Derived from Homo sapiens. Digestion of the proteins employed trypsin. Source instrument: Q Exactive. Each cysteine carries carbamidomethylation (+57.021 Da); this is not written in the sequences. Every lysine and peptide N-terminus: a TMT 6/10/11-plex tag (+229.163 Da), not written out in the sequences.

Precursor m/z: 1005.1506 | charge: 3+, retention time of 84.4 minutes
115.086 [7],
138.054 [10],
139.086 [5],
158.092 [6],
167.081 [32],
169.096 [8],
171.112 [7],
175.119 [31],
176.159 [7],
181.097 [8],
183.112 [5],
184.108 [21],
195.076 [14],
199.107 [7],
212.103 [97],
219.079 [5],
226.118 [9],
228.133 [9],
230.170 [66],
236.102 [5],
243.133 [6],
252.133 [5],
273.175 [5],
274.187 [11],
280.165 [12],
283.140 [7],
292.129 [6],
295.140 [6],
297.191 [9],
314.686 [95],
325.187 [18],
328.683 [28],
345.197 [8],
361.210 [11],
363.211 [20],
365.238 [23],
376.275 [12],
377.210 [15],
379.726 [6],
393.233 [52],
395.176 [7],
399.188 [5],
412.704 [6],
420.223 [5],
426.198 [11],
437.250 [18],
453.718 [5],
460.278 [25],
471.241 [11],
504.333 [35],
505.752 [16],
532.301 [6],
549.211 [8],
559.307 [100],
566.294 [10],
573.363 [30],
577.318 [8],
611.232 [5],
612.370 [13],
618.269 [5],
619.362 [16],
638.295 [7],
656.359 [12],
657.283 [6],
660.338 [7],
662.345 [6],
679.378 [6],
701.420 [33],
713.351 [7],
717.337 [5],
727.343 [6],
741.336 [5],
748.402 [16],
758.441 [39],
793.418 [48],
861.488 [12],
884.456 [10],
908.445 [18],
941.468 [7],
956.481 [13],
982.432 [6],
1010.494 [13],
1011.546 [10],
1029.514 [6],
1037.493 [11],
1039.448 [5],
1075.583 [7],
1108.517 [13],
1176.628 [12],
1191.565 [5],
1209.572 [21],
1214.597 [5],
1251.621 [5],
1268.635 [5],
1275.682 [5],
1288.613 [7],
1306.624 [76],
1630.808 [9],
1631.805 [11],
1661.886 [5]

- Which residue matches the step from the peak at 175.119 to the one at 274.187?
  Delta = 99.068; match: valine (V) (residue mass 99.068).

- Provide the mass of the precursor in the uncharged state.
  3012.430 Da, where the mass equals 3 times (m/z − 1.00728).

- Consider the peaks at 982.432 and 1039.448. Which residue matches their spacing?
  With a residue mass of 57.021, glycine (G) matches the gap of 57.016.

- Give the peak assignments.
  175.119 (y1) | 274.187 (y2) | 437.250 (y3) | 566.294 (y4) | 679.378 (y5) | 793.418 (y6) | 908.445 (y7) | 1037.493 (y8) | 1108.517 (y9) | 1209.572 (y10) | 1306.624 (y11) | 1630.808 (y14) | 393.233 (b1) | 657.283 (b3) | 982.432 (b6) | 1039.448 (b7) | 158.092 (y1-NH3) | 420.223 (y3-NH3) | 662.345 (y5-NH3) | 1191.565 (y10-H2O) | 1288.613 (y11-H2O) | 559.307 (b3-H3PO4) | 656.359 (b4-H3PO4) | 884.456 (b6-H3PO4) | 941.468 (b7-H3PO4) | 1214.597 (b10-H3PO4) | 365.238 (a1) | 283.140 (int APN) | 325.187 (int PNL) | 399.188 (int PTAE) | 230.170 (whole tag) | 1631.805 (y14 M+1)

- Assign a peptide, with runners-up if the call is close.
  YPS[+79.9663]PPMGSVSAPNLPTAEDNLEYVR, 0.99